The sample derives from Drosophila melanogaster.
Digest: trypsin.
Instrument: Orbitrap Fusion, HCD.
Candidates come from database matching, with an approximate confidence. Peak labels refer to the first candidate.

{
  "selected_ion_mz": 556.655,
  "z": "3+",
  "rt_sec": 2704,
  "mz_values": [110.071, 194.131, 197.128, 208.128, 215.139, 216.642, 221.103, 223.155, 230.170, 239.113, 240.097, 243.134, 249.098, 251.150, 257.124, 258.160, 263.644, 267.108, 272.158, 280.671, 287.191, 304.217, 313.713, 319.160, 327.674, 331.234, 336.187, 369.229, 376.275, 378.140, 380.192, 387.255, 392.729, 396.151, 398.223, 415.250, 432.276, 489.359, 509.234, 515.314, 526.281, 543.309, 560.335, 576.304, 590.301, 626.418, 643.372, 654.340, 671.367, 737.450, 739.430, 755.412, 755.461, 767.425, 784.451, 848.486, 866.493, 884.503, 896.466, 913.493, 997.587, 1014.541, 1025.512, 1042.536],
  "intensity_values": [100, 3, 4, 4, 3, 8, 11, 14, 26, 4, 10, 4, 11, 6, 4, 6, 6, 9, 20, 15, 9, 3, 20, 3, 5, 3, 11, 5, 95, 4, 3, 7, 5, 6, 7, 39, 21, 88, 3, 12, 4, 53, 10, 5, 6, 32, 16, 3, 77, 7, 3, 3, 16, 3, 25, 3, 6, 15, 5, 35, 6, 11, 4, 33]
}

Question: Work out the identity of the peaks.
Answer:
- y(1), 376.275
- y(2), 489.359
- y(3), 626.418
- y(3)++, 313.713
- y(4), 755.461
- y(5), 884.503
- y(6), 997.587
- b(1), 287.191
- b(2), 415.250
- b(3), 543.309
- b(4), 671.367
- b(5), 784.451
- b(6), 913.493
- b(7), 1042.536
- b(8)++, 590.301
- y(4)-H2O, 737.450
- y(4)-H2O++, 369.229
- y(5)-H2O, 866.493
- b(2)-NH3, 398.223
- b(3)-NH3, 526.281
- b(4)-NH3, 654.340
- b(5)-NH3, 767.425
- b(6)-NH3, 896.466
- b(7)-NH3, 1025.512
- a(2), 387.255
- a(3), 515.314
- a(4), 643.372
- a(7), 1014.541
- internal LE-CO, 215.139
- internal HI-CO, 223.155
- internal EH-CO, 239.113
- internal LE, 243.134
- internal EH-H2O, 249.098
- internal HI, 251.150
- internal QQ, 257.124
- internal EH, 267.108
- internal EEH-H2O, 378.140
- internal EHI, 380.192
- internal EEH, 396.151
- internal LEEH, 509.234
- imm H, 110.071
- cleaved tag, 230.170

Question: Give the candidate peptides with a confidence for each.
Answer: [+229.1629]-GQQQLEEHIK[+229.1629]
ID confidence: very high

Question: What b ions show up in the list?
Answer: b1, b2, b3, b4, b5, b6, b7 and b8.

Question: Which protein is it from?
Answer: Tiggrin (Tig, Q9VMD9), residues 626 to 635.

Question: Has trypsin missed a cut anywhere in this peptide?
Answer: No.